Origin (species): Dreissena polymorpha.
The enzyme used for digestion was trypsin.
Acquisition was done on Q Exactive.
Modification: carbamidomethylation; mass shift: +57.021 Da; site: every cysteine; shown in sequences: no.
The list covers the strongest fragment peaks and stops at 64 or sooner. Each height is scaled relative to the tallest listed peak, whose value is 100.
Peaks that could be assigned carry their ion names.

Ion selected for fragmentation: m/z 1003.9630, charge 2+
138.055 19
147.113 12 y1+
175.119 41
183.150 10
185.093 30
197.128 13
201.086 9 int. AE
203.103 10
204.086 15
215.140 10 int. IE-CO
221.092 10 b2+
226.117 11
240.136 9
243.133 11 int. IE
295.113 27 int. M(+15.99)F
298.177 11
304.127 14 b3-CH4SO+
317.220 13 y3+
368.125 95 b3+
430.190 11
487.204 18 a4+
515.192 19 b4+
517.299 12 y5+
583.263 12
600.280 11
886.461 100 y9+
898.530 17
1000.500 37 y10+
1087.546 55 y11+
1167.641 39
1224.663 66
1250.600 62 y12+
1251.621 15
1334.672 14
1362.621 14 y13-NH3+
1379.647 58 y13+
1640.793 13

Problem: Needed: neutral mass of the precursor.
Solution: It comes to 2005.911 Da, via (m/z − 1.00728) × 2.

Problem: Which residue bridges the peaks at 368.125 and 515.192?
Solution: Between the peaks lies a gap of 147.067, matching phenylalanine (F), for which the residue mass is 147.068.

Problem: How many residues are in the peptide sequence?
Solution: Residue count: 18.

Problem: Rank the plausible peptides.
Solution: GYM(+15.99)FIEYSNPNSAAEAVK
How sure: secure, 99%
Alternative assignments: none

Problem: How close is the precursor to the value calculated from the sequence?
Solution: The theoretical m/z is 1003.9618, which gives an error of +1.1 ppm.

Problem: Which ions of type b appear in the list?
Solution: b2, b3 and b4.